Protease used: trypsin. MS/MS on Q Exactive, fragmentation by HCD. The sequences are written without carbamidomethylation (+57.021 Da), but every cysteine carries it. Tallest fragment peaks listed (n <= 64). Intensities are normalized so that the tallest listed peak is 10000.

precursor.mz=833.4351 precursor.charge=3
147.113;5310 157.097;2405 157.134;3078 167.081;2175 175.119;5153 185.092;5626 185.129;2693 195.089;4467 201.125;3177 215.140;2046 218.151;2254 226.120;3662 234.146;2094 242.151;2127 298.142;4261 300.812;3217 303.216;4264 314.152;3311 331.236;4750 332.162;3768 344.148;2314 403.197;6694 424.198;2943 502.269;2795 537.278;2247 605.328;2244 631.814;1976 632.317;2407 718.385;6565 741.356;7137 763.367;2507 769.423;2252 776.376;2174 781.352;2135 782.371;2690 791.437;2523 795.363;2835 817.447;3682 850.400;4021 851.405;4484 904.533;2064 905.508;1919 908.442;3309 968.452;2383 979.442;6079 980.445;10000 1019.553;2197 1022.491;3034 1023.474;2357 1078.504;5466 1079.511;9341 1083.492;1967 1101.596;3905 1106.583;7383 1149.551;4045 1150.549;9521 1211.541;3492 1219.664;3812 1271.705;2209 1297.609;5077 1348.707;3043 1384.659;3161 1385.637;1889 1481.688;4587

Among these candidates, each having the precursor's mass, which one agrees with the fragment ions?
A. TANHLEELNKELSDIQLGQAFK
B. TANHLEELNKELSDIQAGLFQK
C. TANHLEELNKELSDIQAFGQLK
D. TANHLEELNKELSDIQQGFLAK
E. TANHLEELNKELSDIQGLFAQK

Pick D, TANHLEELNKELSDIQQGFLAK. Matched b and y ions: 12 for A, 12 for B, 12 for C, 14 for D and 12 for E.

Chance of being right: 0.99
Annotation: y10 1106.58, y1 147.11, y3 331.24, y11 1219.66, b8 908.44, y2-NH3 201.13, y12 1348.71, b9 1022.49, b4 424.20, b7 795.36, y7 791.44, b11-NH3++ 13C 632.32, y2 218.15, b5 537.28, y9 1019.55, y8 904.53, b11-NH3++ 631.81